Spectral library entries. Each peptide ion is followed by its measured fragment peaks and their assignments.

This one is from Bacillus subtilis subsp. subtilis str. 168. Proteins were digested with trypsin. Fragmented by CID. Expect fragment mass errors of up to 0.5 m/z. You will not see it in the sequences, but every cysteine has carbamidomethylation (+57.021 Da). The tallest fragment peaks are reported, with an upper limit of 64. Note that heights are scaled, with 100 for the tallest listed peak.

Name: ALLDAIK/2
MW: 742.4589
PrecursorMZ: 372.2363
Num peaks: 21
147.14 1 y1
157.08 23 a2
185.04 24 b2
243.12 2
256.88 2
284.32 2
298.12 3 b3
315.00 1
327.23 1
331.23 1 y3
336.63 2
354.21 2
355.17 9
356.04 3
362.97 2
413.18 1
446.29 8 y4
559.38 100 y5
560.37 12 y5 13C
597.42 2 b6
672.50 2
ID confidence: very strong